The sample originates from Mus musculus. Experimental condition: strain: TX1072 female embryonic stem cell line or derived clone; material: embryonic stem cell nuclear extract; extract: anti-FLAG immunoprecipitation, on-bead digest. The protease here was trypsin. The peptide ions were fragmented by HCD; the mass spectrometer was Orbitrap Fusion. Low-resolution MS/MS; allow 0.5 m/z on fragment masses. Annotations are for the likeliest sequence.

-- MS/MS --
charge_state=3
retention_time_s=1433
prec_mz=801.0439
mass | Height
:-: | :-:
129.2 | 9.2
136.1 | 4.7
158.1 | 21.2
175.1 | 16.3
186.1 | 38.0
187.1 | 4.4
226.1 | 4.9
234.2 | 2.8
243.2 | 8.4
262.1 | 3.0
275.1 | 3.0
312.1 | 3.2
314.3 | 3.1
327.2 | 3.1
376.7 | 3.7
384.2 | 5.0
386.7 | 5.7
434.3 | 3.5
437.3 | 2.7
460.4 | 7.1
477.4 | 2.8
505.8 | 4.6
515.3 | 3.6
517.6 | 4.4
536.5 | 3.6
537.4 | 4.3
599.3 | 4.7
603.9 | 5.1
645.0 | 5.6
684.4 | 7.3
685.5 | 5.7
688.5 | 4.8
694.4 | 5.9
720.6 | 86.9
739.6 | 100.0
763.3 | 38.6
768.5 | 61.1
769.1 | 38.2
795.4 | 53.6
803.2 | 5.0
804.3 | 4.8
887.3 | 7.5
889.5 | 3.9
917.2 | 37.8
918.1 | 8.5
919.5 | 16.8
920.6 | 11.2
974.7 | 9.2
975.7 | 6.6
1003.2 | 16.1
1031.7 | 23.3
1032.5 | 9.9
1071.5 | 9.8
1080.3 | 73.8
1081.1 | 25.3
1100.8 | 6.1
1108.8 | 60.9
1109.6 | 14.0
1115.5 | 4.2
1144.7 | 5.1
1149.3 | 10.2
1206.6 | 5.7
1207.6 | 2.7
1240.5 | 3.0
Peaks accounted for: {"y1": 175.1, "y5 2+": 386.7, "y6": 919.5, "y6 2+": 460.4, "y9": 1206.6, "y9 2+": 603.9, "y16 2+": 917.2, "y17 2+": 974.7, "y18 2+": 1003.2, "y19 2+": 1031.7, "y20 2+": 1080.3, "y20 3+": 720.6, "y21 2+": 1108.8, "y21 3+": 739.6, "y22 3+": 763.3, "b2": 186.1, "b3": 243.2, "b11 2+": 477.4, "b12 2+": 505.8, "b16 2+": 684.4, "b3-NH3": 226.1, "a4": 312.1, "a2 or y1-NH3": 158.1, "y20-NH3 2+ or y20-H2O 2+": 1071.5, "p-H2O 3+": 795.4, "y6 13C": 920.6, "y9 13C": 1207.6}
Matches:
- NAGPGGDGGNRGGKGDDFPWWKR (99%)
Modifications: none
Monoisotopic mass: 2400.1108 Da
Mass error: -0.4 ppm
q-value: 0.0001
Taxon: Mus musculus
Measured neutral mass: 2400.110 Da